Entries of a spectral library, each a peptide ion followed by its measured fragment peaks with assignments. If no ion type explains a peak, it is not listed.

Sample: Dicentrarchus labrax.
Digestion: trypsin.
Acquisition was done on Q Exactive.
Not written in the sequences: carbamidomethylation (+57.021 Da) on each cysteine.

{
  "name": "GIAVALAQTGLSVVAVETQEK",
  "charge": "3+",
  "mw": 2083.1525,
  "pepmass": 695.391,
  "peaks": [[147.113, 1131, "y1"], [157.133, 953, "int. IA-CO"], [159.113, 1044, "int. SV-CO"], [171.113, 7314, "b2"], [185.128, 1500, "int. IA"], [187.108, 750, "int. SV"], [200.103, 639, "int. AQ"], [212.103, 671, "int. QT-H2O"], [230.113, 1862, "int. QT"], [242.149, 7832, "b3"], [258.145, 1179, "y2-H2O"], [276.155, 1318, "y2"], [313.186, 2462, "int. LAQ"], [313.223, 1462, "a4"], [341.218, 1131, "b4"], [357.212, 667, "int. GLSV"], [359.157, 742, "int. ETQ"], [384.221, 651, "int. ALAQ"], [384.261, 1267, "a5"], [387.186, 685, "y3-NH3"], [404.213, 680, "y3"], [412.255, 2435, "b5"], [497.343, 1069, "a6"], [505.261, 5830, "y4"], [525.339, 1725, "b6"], [568.383, 673, "a7"], [596.377, 1134, "b7"], [616.292, 938, "y5-H2O"], [634.304, 5332, "y5"], [733.372, 6504, "y6"], [786.396, 659, "y7-H2O"], [804.408, 10000, "y7"], [825.482, 984, "b9"], [882.500, 994, "b10"], [903.477, 6797, "y8"], [1002.549, 754, "y9"], [1064.608, 1305, "b12-H2O"], [1089.575, 2367, "y10"], [1259.684, 1141, "y12"], [1360.731, 1472, "y13"]]
}
Confidence: 0.99

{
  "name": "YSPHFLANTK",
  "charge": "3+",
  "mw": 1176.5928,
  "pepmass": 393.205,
  "peaks": [[84.081, 1797, "immonium K-NH3"], [86.097, 4338, "immonium L/I"], [87.056, 608, "immonium N"], [110.072, 2542, "immonium H"], [120.081, 2502, "immonium F"], [129.102, 1891, "y1-H2O"], [130.086, 923, "y1-NH3"], [136.076, 10000, "immonium Y"], [147.113, 1584, "y1"], [223.108, 1057, "a2"], [248.160, 456, "y2"], [415.730, 1476, "y7^2"], [433.240, 774, "y4"], [546.324, 501, "y5"], [693.392, 1095, "y6"], [830.450, 417, "y7"]]
}
Confidence: 0.99

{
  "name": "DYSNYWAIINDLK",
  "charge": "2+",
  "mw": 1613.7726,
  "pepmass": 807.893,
  "peaks": [[129.103, 1058, "y1-H2O"], [130.087, 721, "y1-NH3"], [136.076, 3630, "immonium Y"], [147.113, 1622, "y1"], [159.092, 843, "immonium W"], [202.082, 1624, "int. SN"], [228.134, 902, "int. IN"], [230.077, 665, "int. ND"], [250.119, 597, "int. NY-CO"], [251.103, 10000, "a2"], [258.124, 894, "int. WA"], [260.197, 2408, "y2"], [278.114, 455, "int. NY"], [279.098, 3083, "b2"], [343.161, 2428, "int. IND"], [348.119, 1436, "b3-H2O"], [350.150, 441, "int. YW"], [365.146, 1129, "int. YSN"], [366.129, 817, "b3"], [371.208, 823, "int. WAI"], [375.224, 1234, "y3"], [421.187, 638, "int. YWA"], [456.246, 934, "int. IIND"], [462.162, 1147, "b4-H2O"], [463.143, 447, "b4-NH3"], [472.240, 762, "y4-NH3"], [480.173, 645, "b4"], [489.268, 3352, "y4"], [535.233, 477, "int. NYWA"], [602.351, 4324, "y5"], [643.236, 1819, "b5"], [715.435, 3306, "y6"], [750.387, 1500, "y12^2"], [786.472, 6582, "y7"], [972.552, 6069, "y8"], [1135.616, 1375, "y9"], [1249.657, 495, "y10"], [1336.690, 700, "y11"]]
}
Confidence: 0.99

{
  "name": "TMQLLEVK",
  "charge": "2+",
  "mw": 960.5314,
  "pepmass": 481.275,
  "peaks": [[72.081, 6299, "immonium V"], [74.061, 826, "a1"], [84.045, 1569, "immonium E-H2O"], [84.081, 1993, "immonium K-NH3"], [86.097, 10000, "immonium L/I"], [101.071, 1627, "immonium Q"], [102.055, 696, "immonium E"], [104.053, 2484, "immonium M"], [129.102, 2593, "y1-H2O"], [130.086, 1243, "y1-NH3"], [147.113, 2058, "y1"], [205.100, 1895, "a2"], [233.095, 506, "b2"], [246.181, 580, "y2"], [356.215, 412, "int. LLE"], [357.213, 566, "y3-H2O"], [488.308, 547, "y4"], [601.388, 864, "y5"], [729.450, 443, "y6"]]
}
Confidence: 0.99

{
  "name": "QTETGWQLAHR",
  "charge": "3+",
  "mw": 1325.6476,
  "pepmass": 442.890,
  "peaks": [[101.071, 4700, "a1"], [102.055, 3660, "immonium E"], [110.072, 3608, "immonium H"], [156.593, 800, "y2^2"], [159.092, 9204, "immonium W"], [175.119, 5615, "y1"], [203.103, 718, "int. TE-CO"], [209.104, 630, "int. AH"], [212.103, 1592, "b2-H2O"], [213.087, 2244, "b2-NH3"], [214.155, 1349, "int. QL-CO"], [216.114, 1627, "int. GW-CO"], [231.098, 956, "int. TE"], [242.150, 1965, "int. QL"], [244.108, 1650, "int. GW"], [295.152, 817, "y2-NH3"], [304.169, 1068, "y5-NH3^2"], [312.178, 2917, "y2"], [366.188, 607, "y3-NH3"], [372.166, 612, "int. GWQ"], [383.215, 8472, "y3"], [405.722, 904, "y6^2"], [496.300, 10000, "y4"], [499.215, 2371, "b5-H2O"], [607.331, 3577, "y5-NH3"], [624.358, 5645, "y5"], [685.295, 980, "b6-H2O"], [810.437, 660, "y6"], [813.351, 657, "b7-H2O"], [867.456, 1134, "y7"]]
}
Confidence: 0.99

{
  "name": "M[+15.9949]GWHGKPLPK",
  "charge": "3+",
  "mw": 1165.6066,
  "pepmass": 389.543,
  "peaks": [[84.082, 5532, "immonium K-NH3"], [86.097, 1565, "immonium L/I"], [101.108, 543, "immonium K"], [110.072, 3384, "immonium H"], [129.103, 7407, "y1-H2O"], [130.087, 1582, "y1-NH3"], [141.066, 357, "b2-CH4SO"], [147.113, 2200, "y1"], [159.092, 598, "immonium W"], [226.155, 2098, "y2-H2O"], [227.140, 389, "y2-NH3"], [227.655, 1666, "y4^2"], [244.166, 10000, "y2"], [323.183, 475, "int. HGK"], [327.145, 431, "b3-CH4SO"], [357.251, 501, "y3"], [368.211, 1270, "precursor-CH4SO^3"], [454.303, 2859, "y4"], [464.205, 557, "b4-CH4SO"], [510.295, 344, "y9^2"], [521.227, 507, "b5-CH4SO"], [639.420, 770, "y6"], [776.481, 298, "y7"]]
}
Confidence: 0.99